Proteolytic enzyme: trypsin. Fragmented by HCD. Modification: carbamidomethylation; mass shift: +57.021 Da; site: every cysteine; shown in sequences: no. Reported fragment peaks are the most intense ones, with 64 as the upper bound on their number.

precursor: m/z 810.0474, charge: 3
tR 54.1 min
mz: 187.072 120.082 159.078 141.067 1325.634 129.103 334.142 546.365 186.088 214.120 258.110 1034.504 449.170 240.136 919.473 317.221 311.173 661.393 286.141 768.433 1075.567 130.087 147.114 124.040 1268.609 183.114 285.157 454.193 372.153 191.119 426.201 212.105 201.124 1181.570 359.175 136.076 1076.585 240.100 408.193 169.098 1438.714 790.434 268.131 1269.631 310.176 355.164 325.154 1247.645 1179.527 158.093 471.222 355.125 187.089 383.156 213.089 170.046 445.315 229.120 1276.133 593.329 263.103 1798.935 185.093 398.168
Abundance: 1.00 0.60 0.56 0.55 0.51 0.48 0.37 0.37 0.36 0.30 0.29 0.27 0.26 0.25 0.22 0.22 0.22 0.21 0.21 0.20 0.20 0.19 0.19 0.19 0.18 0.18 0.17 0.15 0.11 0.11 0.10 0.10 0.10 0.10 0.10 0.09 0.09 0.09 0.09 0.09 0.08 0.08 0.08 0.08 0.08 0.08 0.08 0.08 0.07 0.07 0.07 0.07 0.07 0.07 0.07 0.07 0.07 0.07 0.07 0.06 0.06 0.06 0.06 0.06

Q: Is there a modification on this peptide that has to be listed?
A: None to report.

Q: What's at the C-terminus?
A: K (lysine).

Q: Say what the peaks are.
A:
- immonium F, 120.082
- y1-H2O, 129.103
- y1-NH3, 130.087
- y1, 147.114
- int(NA-CO), 158.093
- a2, 159.078
- int(NA), 186.088
- b2, 187.072
- int(NA) iso1, 187.089
- int(EV-CO), 201.124
- int(VN), 214.120
- int(EV), 229.120
- int(AAD), 258.110
- int(FD), 263.103
- b3-H2O, 268.131
- int(VNA), 285.157
- b3, 286.141
- y3, 317.221
- int(DAF), 334.142
- int(NAAD), 372.153
- b4-NH3, 383.156
- y4, 445.315
- int(DAFD), 449.170
- b5-NH3, 454.193
- b5, 471.222
- y5, 546.365
- y6, 661.393
- y7, 790.434
- y8, 919.473
- y9, 1034.504
- y10, 1181.570
- y11, 1268.609
- y12, 1325.634
- y13, 1438.714

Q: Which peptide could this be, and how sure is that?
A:
- GEVNAADAFDIGSFDEEDTKGIK 99%

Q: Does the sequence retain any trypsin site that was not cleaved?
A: The missed-cleavage count is 1, with no cut after K20.

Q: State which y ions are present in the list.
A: y1, y3, y4, y5, y6, y7, y8, y9, y10, y11, y12 and y13.